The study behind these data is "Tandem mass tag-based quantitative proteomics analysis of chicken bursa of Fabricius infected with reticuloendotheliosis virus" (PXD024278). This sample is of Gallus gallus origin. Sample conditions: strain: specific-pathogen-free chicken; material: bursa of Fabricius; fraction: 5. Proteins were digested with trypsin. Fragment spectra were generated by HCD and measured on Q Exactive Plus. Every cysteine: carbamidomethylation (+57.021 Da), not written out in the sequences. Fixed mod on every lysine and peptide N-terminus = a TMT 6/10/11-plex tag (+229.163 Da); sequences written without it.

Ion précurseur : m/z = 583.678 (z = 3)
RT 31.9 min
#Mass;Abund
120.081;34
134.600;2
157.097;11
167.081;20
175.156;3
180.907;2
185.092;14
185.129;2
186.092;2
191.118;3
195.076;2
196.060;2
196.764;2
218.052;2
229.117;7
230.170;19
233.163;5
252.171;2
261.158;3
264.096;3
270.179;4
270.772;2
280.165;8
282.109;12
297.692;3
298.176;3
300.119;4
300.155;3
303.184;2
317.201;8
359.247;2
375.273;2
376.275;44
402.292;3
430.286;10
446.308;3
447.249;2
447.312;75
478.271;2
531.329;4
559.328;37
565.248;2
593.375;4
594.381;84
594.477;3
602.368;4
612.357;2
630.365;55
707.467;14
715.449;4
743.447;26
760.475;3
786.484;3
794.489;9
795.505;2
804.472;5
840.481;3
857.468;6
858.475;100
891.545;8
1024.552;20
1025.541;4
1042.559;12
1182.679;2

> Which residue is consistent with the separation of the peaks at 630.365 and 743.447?
Observed difference: 113.082. Matching residue: leucine or isoleucine (L/I). Residue mass: 113.084.

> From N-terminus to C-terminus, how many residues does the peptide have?
12 residues.

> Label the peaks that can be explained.
mz,ion
376.275,y1 +K
447.312,y2 +A
594.381,y3 +F
297.692,y3^2
707.467,y4 +L
794.489,y5 +S
891.545,y6 +P
317.201,b1 +S
430.286,b2 +L
559.328,b3 +E
630.365,b4 +A
743.447,b5 +L
858.475,b6 +D
1042.559,b8 +PS
359.247,y1-NH3
612.357,b4-H2O
1024.552,b8-H2O
402.292,a2
531.329,a3
602.368,a4
715.449,a5
157.097,int(PS-CO)
167.081,int(PS-H2O)
185.092,int(PS)
185.129,int(AL)
229.117,int(LD)
233.163,int(LF-CO)
261.158,int(LF)
280.165,int(PSL-H2O)
282.109,int(DPS-H2O)
298.176,int(PSL)
300.119,int(DPS)
300.155,int(ALD)
120.081,F immonium
230.170,whole tag

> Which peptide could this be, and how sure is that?
SLEALDPSLFAK
Confidence in the match: 99%
Next best: none found

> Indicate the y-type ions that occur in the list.
y1, y2, y3, y4, y5 and y6.